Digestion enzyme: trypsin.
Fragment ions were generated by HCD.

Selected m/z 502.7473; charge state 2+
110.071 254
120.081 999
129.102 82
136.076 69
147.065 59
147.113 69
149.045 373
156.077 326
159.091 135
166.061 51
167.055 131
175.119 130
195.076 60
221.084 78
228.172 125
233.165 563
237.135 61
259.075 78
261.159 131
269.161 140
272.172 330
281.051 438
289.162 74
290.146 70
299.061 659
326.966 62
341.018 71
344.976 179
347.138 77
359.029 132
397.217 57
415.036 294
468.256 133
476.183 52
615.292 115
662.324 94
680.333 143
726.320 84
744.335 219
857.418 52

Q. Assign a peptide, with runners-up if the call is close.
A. FLEM[Oxidation]AQLH
Match probability: 0.99

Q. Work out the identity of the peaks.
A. 156.077 [y1], 269.161 [y2], 397.217 [y3], 468.256 [y4], 615.292 [y5], 744.335 [y6], 857.418 [y7], 261.159 [b2], 680.333 [y6-CH4SO], 726.320 [y6-H2O], 233.165 [a2], 347.138 [int. M[Oxidation]AQ], 476.183 [int. EM[Oxidation]AQ], 110.071 [H immonium], 120.081 [F immonium]

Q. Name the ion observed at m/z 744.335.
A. mz=744.335; ion=y6; description=the last 6 residues (EMAQLH), charge 1+